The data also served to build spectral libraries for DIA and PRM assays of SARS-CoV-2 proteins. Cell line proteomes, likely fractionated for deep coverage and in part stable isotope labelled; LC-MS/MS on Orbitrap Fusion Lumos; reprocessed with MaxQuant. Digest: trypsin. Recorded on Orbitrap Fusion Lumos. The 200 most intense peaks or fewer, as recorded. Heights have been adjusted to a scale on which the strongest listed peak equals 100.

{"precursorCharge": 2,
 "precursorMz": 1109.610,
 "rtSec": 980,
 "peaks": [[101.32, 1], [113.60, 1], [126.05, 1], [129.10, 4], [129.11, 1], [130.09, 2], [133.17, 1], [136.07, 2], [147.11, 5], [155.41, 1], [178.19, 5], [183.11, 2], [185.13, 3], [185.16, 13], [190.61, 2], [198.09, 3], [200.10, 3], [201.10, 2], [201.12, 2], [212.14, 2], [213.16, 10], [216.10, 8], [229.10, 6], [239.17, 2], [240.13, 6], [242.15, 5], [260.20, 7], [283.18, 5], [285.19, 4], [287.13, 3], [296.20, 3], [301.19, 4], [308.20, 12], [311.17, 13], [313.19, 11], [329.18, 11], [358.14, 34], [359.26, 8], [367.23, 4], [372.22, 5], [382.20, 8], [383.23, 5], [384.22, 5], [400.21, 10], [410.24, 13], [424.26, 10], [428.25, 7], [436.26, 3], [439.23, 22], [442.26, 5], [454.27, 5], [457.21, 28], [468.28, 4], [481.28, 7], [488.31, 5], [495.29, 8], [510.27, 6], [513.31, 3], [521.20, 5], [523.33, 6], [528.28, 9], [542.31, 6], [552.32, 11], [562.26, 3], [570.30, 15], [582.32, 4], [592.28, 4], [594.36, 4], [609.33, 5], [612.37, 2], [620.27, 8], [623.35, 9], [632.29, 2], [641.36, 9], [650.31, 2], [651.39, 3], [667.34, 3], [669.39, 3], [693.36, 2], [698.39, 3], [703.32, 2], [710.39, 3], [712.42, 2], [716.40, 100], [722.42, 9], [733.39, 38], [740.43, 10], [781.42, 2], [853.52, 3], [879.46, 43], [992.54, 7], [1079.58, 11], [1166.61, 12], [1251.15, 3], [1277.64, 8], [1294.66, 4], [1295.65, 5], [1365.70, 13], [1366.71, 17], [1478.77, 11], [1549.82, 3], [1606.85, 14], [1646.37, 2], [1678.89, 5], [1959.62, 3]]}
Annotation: 147.11 [y1]; 260.20 [y2]; 359.26 [y3]; 488.31 [y4]; 716.40 [y6]; 879.46 [y7]; 992.54 [y8]; 1079.58 [y9]; 1166.61 [y10]; 1294.66 [y11]; 1365.70 [y12]; 1478.77 [y13]; 1549.82 [y14]; 1606.85 [y15]; 213.16 [b2]; 428.25 [b5]; 612.37 [b7]; 669.39 [b8]; 740.43 [b9]; 853.52 [b10]; 129.10 [y1-H2O]; 130.09 [y1-NH3]; 698.39 [y6-H2O]; 1277.64 [y11-NH3]; 410.24 [b5-H2O]; 523.33 [b6-H2O]; 594.36 [b7-H2O]; 651.39 [b8-H2O]; 722.42 [b9-H2O]; 185.16 [a2]; 183.11 [internal SL-H2O]; 185.13 [internal LA]; 198.09 [internal QS-H2O]; 200.10 [internal AQ]; 201.10 [internal PM-CO]; 201.12 [internal SL]; 216.10 [internal QS]; 229.10 [internal PM]; 242.15 [internal LAG]; 287.13 [internal AQS]; 313.19 [internal IAQ]; 329.18 [internal AGSL]; 358.14 [internal PME]; 384.22 [internal AIAQ]; 457.21 [internal PMEV]; 521.20 [internal YPME]; 136.07 [Y immonium]
Plausible peptides:
#1 LVAGSLAGAIAQSSIYPMEVLK	0.99
Matched intensity: 58%
Bond coverage: 16 of 21
Residues the ladder does not order: L1-V2, A3-S5, L6-A7, P17-M18